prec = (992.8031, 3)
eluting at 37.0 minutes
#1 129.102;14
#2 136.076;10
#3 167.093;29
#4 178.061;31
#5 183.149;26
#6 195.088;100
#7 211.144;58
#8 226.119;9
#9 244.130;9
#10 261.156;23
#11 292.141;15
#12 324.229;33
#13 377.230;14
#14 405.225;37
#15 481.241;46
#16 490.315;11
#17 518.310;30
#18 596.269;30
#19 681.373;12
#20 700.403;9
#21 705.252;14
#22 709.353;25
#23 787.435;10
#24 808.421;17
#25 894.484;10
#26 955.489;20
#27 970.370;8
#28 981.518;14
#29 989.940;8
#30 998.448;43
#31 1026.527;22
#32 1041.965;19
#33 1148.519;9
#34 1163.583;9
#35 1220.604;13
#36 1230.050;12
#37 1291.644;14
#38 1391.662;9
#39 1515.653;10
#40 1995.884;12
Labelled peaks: 261.156 [y(2) +NK] | 481.241 [y(4) +GY] | 596.269 [y(5) +D] | 709.353 [y(6) +I] | 808.421 [y(7) +V] | 955.489 [y(8) +F] | 1026.527 [y(9) +A] | 1163.583 [y(10) +H] | 1220.604 [y(11) +G] | 1291.644 [y(12) +A] | 1995.884 [y(19)] | 998.448 [y(19)++] | 1041.965 [y(20)++ +S] | 1148.519 [y(23)++ +GGV] | 1230.050 [y(24)++ +Y] | 1391.662 [y(27)++ +PLI] | 195.088 [b(2) +GH] | 292.141 [b(3) +P] | 405.225 [b(4) +L] | 518.310 [b(5) +I] | 681.373 [b(6) +Y] | 894.484 [b(9) +GGV] | 981.518 [b(10) +S] | 129.102 [y(1)-H2O] | 244.130 [y(2)-NH3] | 989.940 [y(19)-NH3++] | 167.093 [a(2)] | 377.230 [a(4)] | 490.315 [a(5)] | 183.149 [int. PL-CO] | 211.144 [int. PL] | 324.229 [int. PLI] | 136.076 [Imm-Y]
Rank 1: GHPLIYGGVSPGSM[Dioxidation]GQDAGHAFVIDGYNK
Chance of being right: 0.80
Neutral mass: 2975.387 Da

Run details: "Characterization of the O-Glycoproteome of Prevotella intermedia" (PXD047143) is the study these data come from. This sample is of Prevotella intermedia ATCC 25611 = DSM 20706 origin. Conditions of this sample: strain: ATCC 25611. Digestion protease: trypsin. MS used: Orbitrap Fusion Lumos.